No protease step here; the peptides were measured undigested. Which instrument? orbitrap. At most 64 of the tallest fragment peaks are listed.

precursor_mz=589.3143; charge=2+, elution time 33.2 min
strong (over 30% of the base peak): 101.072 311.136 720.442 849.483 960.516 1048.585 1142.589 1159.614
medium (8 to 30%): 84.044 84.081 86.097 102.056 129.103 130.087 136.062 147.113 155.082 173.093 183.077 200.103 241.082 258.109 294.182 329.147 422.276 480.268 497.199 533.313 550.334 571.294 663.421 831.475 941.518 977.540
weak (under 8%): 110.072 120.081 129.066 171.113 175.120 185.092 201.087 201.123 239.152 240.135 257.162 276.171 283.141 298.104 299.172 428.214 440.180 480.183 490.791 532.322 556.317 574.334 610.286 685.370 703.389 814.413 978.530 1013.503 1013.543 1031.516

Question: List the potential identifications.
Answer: EAQEGLQKFK (prob. 99%)

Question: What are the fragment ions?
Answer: {"147.113": "y1+", "294.182": "y2+", "422.276": "y3+", "550.334": "y4+", "663.421": "y5+", "720.442": "y6+", "849.483": "y7+", "977.540": "y8+", "1048.585": "y9+", "201.087": "b2+", "329.147": "b3+", "1031.516": "b9+", "129.103": "y1-H2O+", "130.087": "y1-NH3+", "276.171": "y2-H2O+", "532.322": "y4-H2O+", "533.313": "y4-NH3+", "831.475": "y7-H2O+", "960.516": "y8-NH3+", "480.268": "y8-H2O++", "183.077": "b2-H2O+", "311.136": "b3-H2O+", "440.180": "b4-H2O+", "497.199": "b5-H2O+", "610.286": "b6-H2O+", "1013.503": "b9-H2O+", "102.056": "a1+", "173.093": "a2+", "171.113": "GL internal", "200.103": "AQ internal", "257.162": "QK internal", "258.109": "QE internal", "299.172": "GLQ internal", "428.214": "QEGL internal", "84.044": "E-H2O immonium", "84.081": "K-NH3 immonium", "86.097": "L/I immonium", "101.072": "Q immonium", "120.081": "F immonium"}

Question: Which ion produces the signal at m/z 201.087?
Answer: Peak at m/z 201.087, assigned b2+: the first 2 residues (EA), charge 1+.

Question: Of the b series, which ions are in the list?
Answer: b2, b3 and b9.

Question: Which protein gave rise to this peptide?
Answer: Vacuolar ATPase assembly protein VMA22 (VMA22, Q96NT0), residues 73 to 82.

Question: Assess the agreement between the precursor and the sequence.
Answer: Expected m/z 589.3142; deviation +0.1 ppm.